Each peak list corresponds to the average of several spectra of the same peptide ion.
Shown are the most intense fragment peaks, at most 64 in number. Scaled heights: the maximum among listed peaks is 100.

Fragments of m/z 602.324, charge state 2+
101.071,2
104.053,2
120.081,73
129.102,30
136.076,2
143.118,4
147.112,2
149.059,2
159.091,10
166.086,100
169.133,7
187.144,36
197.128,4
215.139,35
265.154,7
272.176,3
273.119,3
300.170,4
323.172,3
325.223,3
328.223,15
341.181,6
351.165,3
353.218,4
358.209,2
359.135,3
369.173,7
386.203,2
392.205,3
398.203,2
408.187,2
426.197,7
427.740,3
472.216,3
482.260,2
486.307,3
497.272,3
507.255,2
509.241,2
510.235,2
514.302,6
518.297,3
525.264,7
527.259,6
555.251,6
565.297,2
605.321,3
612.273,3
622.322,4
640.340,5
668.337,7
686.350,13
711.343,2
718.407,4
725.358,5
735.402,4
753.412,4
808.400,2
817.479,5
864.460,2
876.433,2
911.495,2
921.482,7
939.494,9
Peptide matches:
1. TILWN(deam)GPVGVF 0.99
Mods: deamidation on N5; Formula: C59H86N12O15; Calculated monoisotopic mass: 1202.6336 Da; Taxon: Escherichia coli; Order not fixed by the main ion series: T1-I2, N5-G6, P7-G9
Assigned peaks:
101.071,2 [n/a]
104.053,2 [n/a]
120.081,73 [immonium F]
129.102,30 [n/a]
136.076,2 [n/a]
143.118,4 [n/a]
147.112,2 [n/a]
149.059,2 [n/a]
159.091,10 [immonium W]
166.086,100 [y1]
169.133,7 [n/a]
187.144,36 [a2]
197.128,4 [b2-H2O]
215.139,35 [b2]
265.154,7 [y2]
272.176,3 [internal-LW-CO]
273.119,3 [n/a]
300.170,4 [internal-LW]
323.172,3 [n/a]
325.223,3 [n/a]
328.223,15 [b3]
341.181,6 [n/a]
351.165,3 [n/a]
353.218,4 [internal-PVGV]
358.209,2 [n/a]
359.135,3 [internal-WN(deam)G]
369.173,7 [internal-N(deam)GPV]
386.203,2 [n/a]
392.205,3 [n/a]
398.203,2 [n/a]
408.187,2 [n/a]
426.197,7 [n/a]
427.740,3 [n/a]
472.216,3 [internal-LWN(deam)G]
482.260,2 [n/a]
486.307,3 [a4]
497.272,3 [n/a]
507.255,2 [n/a]
509.241,2 [n/a]
510.235,2 [n/a]
514.302,6 [b4]
518.297,3 [y5]
525.264,7 [n/a]
527.259,6 [n/a]
555.251,6 [n/a]
565.297,2 [n/a]
605.321,3 [n/a]
612.273,3 [n/a]
622.322,4 [n/a]
640.340,5 [n/a]
668.337,7 [b6-H2O]
686.350,13 [b6]
711.343,2 [n/a]
718.407,4 [n/a]
725.358,5 [n/a]
735.402,4 [n/a]
753.412,4 [n/a]
808.400,2 [n/a]
817.479,5 [n/a]
864.460,2 [b8-H2O]
876.433,2 [n/a]
911.495,2 [a9]
921.482,7 [b9-H2O]
939.494,9 [b9]

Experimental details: Species of origin: Escherichia coli. MS2 fragmentation method: HCD.